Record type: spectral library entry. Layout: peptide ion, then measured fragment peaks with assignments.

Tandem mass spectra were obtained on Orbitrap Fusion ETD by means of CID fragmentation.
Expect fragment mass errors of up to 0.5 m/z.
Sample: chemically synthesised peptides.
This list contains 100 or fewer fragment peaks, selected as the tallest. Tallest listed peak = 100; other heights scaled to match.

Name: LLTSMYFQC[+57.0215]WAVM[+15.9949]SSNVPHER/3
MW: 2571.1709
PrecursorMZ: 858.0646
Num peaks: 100
528.30 5
538.29 26 y4
539.32 6 y4 M+1
546.29 3 b5
561.23 3
581.30 3
622.29 3
626.44 3
637.38 3 y5
682.61 3
691.44 3
692.35 3
693.34 3
709.41 4 b6
710.39 3 b6 M+1
712.41 3
715.01 3
716.45 3
720.21 4
727.46 4
730.40 3
739.50 3
743.58 3
745.36 4
750.94 5
752.65 5
755.42 3
761.64 3
762.45 3
765.63 4
770.98 6
772.09 2
773.24 3
776.85 21
777.59 4
782.78 22 y19+++
783.43 15
784.65 5
785.53 3
793.58 3
794.64 9 y13++
795.53 6
796.54 4
801.52 3
802.40 3
814.51 8
815.34 5
816.23 3
817.98 3
820.55 5
822.46 4
823.62 8
824.71 4
826.01 9
827.06 4
830.36 15
831.20 11
832.48 3
835.71 5
836.77 7
837.60 4
838.40 5
839.54 9
840.54 22
841.55 6
842.94 5
846.29 23
847.19 4
848.27 3
849.31 22
932.67 32 y15++
933.59 7
950.23 6
951.11 3
977.37 3
982.62 3
984.59 3
1005.63 3
1009.13 15 b17-H2O++
1009.90 4
1014.18 69 y16++
1015.02 15
1018.17 6
1019.00 3
1023.73 3
1072.49 3 y9
1079.70 21 y17++
1080.54 7
1089.64 4
1090.61 6
1114.70 3
1123.22 35 y18++
1124.16 8
1126.36 3
1141.92 3
1155.60 3
1164.77 4
1173.77 100 y19++
1174.67 25
1230.73 3
Posterior probability: 99%

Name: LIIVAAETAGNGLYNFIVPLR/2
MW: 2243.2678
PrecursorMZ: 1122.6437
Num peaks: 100
368.31 2
385.27 85 y3
386.31 16 y3 M+1
484.27 46 y4
485.25 11 y4 M+1
486.22 2
597.38 7 y5
598.47 3 y5 M+1
744.45 11 y6
745.57 6 y6 M+1
804.42 3
811.74 3
828.33 3
858.55 18 y7
859.47 10 y7 M+1
861.45 2
864.54 8 b9-H2O
865.57 4 b9-H2O M+1
878.98 3
882.62 5 b9
883.57 3 b9 M+1
920.47 3
939.66 3 b10
940.66 3
944.74 3
947.79 2
994.54 2
1006.70 2
1007.46 4
1008.52 4
1009.63 2
1021.55 21 y8
1022.60 10 y8 M+1
1035.50 3 b11-H2O
1036.61 3 b11-NH3
1053.59 5 b11
1054.67 4 b11 M+1
1058.40 4
1059.39 4
1064.65 2
1071.96 2
1079.87 3
1086.37 3
1090.80 3
1091.75 3
1092.81 3
1095.20 2
1102.00 3
1104.81 11
1105.76 11
1110.68 4 b12
1113.70 9 precursor-H2O++
1134.67 4 y9
1135.76 2 y9 M+1
1156.99 2
1191.70 13 y10
1192.68 8 y10 M+1
1205.63 4 b13-H2O
1206.73 3
1207.66 2
1217.60 7
1218.73 2
1222.71 4
1223.74 9 b13
1224.73 6 b13 M+1
1305.79 7 y11
1306.67 4 y11 M+1
1346.84 3
1362.80 18 y12
1363.69 10 y12 M+1
1364.37 2
1368.81 3 b14-H2O
1369.85 5
1386.68 11 b14
1387.71 7 b14 M+1
1433.75 4 y13
1434.77 3 y13 M+1
1483.80 3 b15-NH3
1500.79 5 b15
1501.79 6
1535.82 2
1576.80 3
1631.02 2
1647.86 9 b16
1648.93 7 b16 M+1
1743.01 3 b17-H2O
1743.89 6 b17-NH3
1744.91 5 b17-NH3 M+1
1760.93 33 b17
1761.94 32 b17 M+1
1762.86 6
1826.04 3
1841.94 10 b18-H2O
1843.00 15 b18-NH3
1843.97 16 b18-NH3 M+1
1844.95 2
1859.94 91 b18
1860.95 100 b18 M+1
1861.97 24
1862.83 3
Posterior probability: 99%

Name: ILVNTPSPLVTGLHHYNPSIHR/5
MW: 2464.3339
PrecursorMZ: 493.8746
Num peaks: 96
199.16 10 a2
200.23 1
214.11 2
227.18 15 b2
228.13 2
257.13 2
296.91 1
305.46 3
310.67 1
315.19 2
319.92 2
326.29 2 b3
332.02 3
340.62 5
341.46 3
349.35 3
354.50 5
363.34 12 b7++
383.49 1
402.80 2
411.84 3
425.24 3 y3
431.90 2
436.23 94
437.26 3
440.25 2
444.30 4
445.32 2
454.14 1
459.25 2
460.13 1
461.78 1
465.48 1
466.31 3
468.16 2
469.22 1
471.89 1
474.23 2
475.55 6
476.29 4
478.04 13 y12+++
479.03 2
479.88 1
481.70 21
482.37 20
483.43 2
485.16 16
486.85 18
488.00 1
498.55 1
499.48 1
502.99 2
504.96 1
507.19 4
511.22 20 y13+++
512.42 1
517.99 1
523.27 3
524.29 1
527.05 3
531.56 7
532.63 1
536.06 2
541.31 5 b5
542.38 1 b5 M+1
545.13 2
547.47 5
548.81 7
549.63 2
551.86 55
556.34 91
560.81 28
580.14 2
581.30 100
582.96 1
584.60 9
589.11 3
591.10 1
604.02 2
604.64 1
610.24 9 y16+++
611.20 1
613.49 1
614.13 1
636.66 9
642.71 20 y17+++
655.56 2
670.25 10
675.69 2
676.44 2
702.32 1
707.46 6
708.40 6
709.39 1
725.41 7 b7
726.44 3 b7 M+1
Posterior probability: 99%

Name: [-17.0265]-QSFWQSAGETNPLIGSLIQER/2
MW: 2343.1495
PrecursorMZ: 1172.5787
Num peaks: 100
432.27 10 y3
504.20 3 a4
532.23 10 b4
533.18 1 b4 M+1
545.31 7 y4
658.42 5 y5
659.42 2 y5 M+1
660.33 9 b5
661.32 2 b5 M+1
725.53 1
729.33 4 b6-H2O
730.24 2
745.44 6 y6
746.39 1 y6 M+1
747.32 6 b6
784.43 6 y7-H2O
785.38 2
800.31 17 b7-H2O
801.38 3
802.45 100 y7
803.45 21 y7 M+1
818.32 5 b7
875.41 4 b8
876.42 1 b8 M+1
883.61 2
897.80 3
898.55 2
907.11 7 y17++
915.59 13 y8
916.59 2 y8 M+1
948.48 1
952.16 2
986.35 2 b9-H2O
991.58 2
1000.19 7 y18++
1004.42 12 b9
1005.50 3 b9 M+1
1011.59 2
1028.60 2 y9
1059.39 1
1069.50 1
1073.74 2 y19++
1076.49 2
1077.53 1
1087.42 6 b10-H2O
1088.36 1
1105.40 12 b10
1106.37 3 b10 M+1
1107.67 3 y10-H2O
1108.68 3
1125.61 46 y10
1126.64 15 y10 M+1
1127.61 1
1128.64 2
1137.68 1
1140.15 2
1144.13 3
1146.20 2
1154.70 9
1155.67 2
1163.38 1
1189.61 2
1201.49 9 b11-H2O
1202.54 2
1219.60 6 b11
1220.52 2 b11 M+1
1239.68 22 y11
1240.72 6 y11 M+1
1340.74 17 y12
1341.75 5 y12 M+1
1411.70 3 b13-H2O
1412.69 3 b13-NH3
1429.63 9 b13
1430.63 4 b13 M+1
1469.75 4 y13
1470.77 1 y13 M+1
1508.83 3 y14-H2O
1509.81 1
1514.73 2
1524.68 7 b14-H2O
1525.66 5
1526.79 20 y14
1527.83 8 y14 M+1
1541.81 2
1542.71 49 b14
1543.69 18 b14 M+1
1544.73 2
1597.84 5 y15
1598.87 2 y15 M+1
1599.74 4 b15
1666.88 1
1668.76 1 b16-H2O
1684.83 8 y16
1685.87 3 y16 M+1
1686.83 2
1781.87 3 b17-H2O
1782.78 2
1894.85 2
1912.80 8 b18
1913.82 3 b18 M+1
Posterior probability: 99%